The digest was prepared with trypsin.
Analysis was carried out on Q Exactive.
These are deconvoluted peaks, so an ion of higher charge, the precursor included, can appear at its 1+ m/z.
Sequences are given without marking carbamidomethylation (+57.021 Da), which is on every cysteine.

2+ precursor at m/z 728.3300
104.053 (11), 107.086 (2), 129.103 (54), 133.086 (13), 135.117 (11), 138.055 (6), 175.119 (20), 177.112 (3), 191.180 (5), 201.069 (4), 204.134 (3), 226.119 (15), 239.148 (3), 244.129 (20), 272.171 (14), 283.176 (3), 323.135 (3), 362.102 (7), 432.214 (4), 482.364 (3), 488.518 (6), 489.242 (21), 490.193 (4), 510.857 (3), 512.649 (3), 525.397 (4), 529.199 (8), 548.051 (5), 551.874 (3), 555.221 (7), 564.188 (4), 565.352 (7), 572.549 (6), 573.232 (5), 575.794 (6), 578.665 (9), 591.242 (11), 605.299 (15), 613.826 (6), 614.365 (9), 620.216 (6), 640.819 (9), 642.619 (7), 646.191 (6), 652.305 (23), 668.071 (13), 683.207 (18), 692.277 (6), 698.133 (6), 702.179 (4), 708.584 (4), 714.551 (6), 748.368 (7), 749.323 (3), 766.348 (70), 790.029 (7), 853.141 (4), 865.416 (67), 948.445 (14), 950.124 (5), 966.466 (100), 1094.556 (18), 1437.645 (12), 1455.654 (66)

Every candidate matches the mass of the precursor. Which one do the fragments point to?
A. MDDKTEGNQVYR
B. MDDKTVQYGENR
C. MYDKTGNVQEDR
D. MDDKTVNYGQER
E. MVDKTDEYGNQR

Answer: D, MDDKTVNYGQER. The counts of b and y ions that match are 8 for A, 9 for B, 1 for C, 12 for D and 2 for E.

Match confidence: 99%
Fragment annotation: y1 = 175.12; y3 = 432.21; y4 = 489.24; y5 = 652.31; y6 = 766.35; y7 = 865.42; y8 = 966.47; y9 = 1094.56; y10^2 = 605.30; b3 = 362.10; b4 = 490.19; b5 = 591.24; y6-NH3 = 749.32; y8-H2O = 948.45; b5-H2O = 573.23; prec = 1455.65; internal DK = 244.13; imm(M) = 104.05